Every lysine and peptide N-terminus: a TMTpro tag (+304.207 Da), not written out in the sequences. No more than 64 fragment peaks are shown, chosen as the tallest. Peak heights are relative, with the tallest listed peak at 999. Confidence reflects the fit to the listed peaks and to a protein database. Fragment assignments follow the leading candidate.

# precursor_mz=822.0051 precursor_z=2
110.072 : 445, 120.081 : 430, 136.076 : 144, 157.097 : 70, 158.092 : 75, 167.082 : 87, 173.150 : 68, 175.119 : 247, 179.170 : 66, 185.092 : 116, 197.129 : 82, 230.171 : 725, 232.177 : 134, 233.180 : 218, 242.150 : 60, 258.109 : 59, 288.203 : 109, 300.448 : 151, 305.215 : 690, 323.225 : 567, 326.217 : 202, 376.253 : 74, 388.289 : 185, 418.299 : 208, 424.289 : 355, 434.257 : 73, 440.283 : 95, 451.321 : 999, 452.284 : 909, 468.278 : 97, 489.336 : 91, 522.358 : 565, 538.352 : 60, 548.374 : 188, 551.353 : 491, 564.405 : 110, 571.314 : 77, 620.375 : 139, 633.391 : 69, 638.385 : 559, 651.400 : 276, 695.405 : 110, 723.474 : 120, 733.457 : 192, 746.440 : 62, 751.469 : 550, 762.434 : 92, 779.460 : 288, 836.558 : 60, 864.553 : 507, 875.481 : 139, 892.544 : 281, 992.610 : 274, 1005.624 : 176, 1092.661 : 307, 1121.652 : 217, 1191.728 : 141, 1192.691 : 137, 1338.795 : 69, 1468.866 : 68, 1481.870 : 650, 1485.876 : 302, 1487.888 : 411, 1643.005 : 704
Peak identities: y1 at 451.32 | y2 at 522.36 | y3 at 651.40 | y4 at 779.46 | y5 at 892.54 | y6 at 1005.62 | y7 at 1092.66 | y8 at 1191.73 | b1 at 452.28 | b2 at 551.35 | b3 at 638.39 | b4 at 751.47 | b5 at 864.55 | b6 at 992.61 | b7 at 1121.65 | b8 at 1192.69 | y3-H2O at 633.39 | y4-NH3 at 762.43 | b3-H2O at 620.38 | b4-H2O at 733.46 | a1 at 424.29 | a4 at 723.47 | a5 at 836.56 | precursor at 1643.01 | internal-LQ at 242.15 | internal-QE at 258.11 | imm. F at 120.08 | tag ion at 305.22
Sequences that fit:
1. FVSLLQEAK (confidence 99%)
Calculated monoisotopic mass: 1641.9951 Da
Error: +0.3 ppm
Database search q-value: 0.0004
Stretches of unproven order: none

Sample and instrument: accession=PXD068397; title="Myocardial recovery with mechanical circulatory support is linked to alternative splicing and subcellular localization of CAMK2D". Taxonomy: Homo sapiens. Digest: trypsin. Acquired on Q Exactive HF-X. Charge deconvolution was applied to those fragments whose charge was readable.